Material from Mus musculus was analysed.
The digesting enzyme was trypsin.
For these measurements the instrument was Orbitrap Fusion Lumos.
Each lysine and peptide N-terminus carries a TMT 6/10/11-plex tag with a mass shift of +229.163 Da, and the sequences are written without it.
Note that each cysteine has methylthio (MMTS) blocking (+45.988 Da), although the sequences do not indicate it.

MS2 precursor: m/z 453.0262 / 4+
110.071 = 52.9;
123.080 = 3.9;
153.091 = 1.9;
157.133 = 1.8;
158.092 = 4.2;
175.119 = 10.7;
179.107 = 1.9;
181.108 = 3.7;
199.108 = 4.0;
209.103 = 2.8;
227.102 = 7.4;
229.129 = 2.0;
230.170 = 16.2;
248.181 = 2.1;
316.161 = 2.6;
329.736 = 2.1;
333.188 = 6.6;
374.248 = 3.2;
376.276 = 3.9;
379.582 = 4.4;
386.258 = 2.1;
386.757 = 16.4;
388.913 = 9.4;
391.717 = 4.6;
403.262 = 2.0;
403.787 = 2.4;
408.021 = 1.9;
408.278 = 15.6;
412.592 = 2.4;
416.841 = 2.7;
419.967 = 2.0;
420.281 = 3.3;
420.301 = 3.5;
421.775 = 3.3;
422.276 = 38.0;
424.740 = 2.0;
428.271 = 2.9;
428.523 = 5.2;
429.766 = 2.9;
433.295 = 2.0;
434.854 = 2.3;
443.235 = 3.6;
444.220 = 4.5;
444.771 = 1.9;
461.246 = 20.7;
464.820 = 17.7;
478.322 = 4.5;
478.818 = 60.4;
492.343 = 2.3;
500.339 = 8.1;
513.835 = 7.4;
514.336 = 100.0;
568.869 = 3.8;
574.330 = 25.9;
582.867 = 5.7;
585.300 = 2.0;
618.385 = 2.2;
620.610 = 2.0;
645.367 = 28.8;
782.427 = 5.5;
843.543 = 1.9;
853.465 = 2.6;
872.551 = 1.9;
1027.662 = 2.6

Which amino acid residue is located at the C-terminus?
Arginine, symbol R.

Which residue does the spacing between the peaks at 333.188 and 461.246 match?
Gap: 128.058 | Match: glutamine (Q) | Residue mass: 128.059

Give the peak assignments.
110.071: immonium H, 158.092: y_1-NH3, 175.119: y_1, 181.108: int AH-CO, 209.103: int AH, 229.129: y_2-NH3, 230.170: whole tag, 316.161: y_3-NH3, 329.736: b_2++, 333.188: y_3, 386.757: b_3++, 388.913: b_7+++, 391.717: y_7++, 412.592: b_8+++, 422.276: b_4++, 443.235: y_4-H2O, 444.220: y_4-NH3, 461.246: y_4, 478.818: b_5++, 514.336: b_6++, 574.330: y_5, 582.867: b_7++, 618.385: b_8++, 645.367: y_6, 782.427: y_7, 843.543: b_4, 853.465: y_8, 1027.662: b_6

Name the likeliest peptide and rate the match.
AKNALAHALQSAR, high, 99%

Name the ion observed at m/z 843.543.
The signal at m/z 843.543 is annotated b_4: the first 4 residues (AKNA), charge 1+.